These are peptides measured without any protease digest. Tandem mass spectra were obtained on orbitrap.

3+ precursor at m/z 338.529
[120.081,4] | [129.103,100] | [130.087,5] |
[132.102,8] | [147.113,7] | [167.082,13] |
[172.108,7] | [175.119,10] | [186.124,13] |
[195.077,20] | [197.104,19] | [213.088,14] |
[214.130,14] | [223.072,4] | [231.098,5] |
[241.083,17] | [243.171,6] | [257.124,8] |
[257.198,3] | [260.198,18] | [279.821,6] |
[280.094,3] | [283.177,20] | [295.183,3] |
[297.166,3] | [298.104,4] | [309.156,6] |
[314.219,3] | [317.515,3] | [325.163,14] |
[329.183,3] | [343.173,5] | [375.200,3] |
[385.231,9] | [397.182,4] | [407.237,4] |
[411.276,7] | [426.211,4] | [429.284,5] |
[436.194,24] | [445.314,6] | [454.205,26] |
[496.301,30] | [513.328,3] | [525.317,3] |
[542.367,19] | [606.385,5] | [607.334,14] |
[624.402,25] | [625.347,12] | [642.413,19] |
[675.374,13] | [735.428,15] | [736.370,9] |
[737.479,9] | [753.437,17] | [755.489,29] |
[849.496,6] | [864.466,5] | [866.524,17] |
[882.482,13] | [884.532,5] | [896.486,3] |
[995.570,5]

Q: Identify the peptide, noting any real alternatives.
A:
1. EEGRPGKKL - 99%

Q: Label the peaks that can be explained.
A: 132.102 is y1, 231.098 is a2, 241.083 is b2-H2O, 243.171 is y2-NH3, 260.198 is y2, 283.177 is int. PGK, 298.104 is b3-H2O, 314.219 is int. GKK, 325.163 is int. EGR-H2O, 343.173 is int. EGR, 411.276 is int. PGKK, 445.314 is y4, 454.205 is b4-H2O, 542.367 is y5, 736.370 is b7-H2O, 755.489 is y7, 864.466 is b8-H2O, 866.524 is y8-H2O, 882.482 is b8, 884.532 is y8

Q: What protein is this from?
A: Chromodomain-helicase-DNA-binding protein 4 (CHD4, Q14839), residues 681 to 689.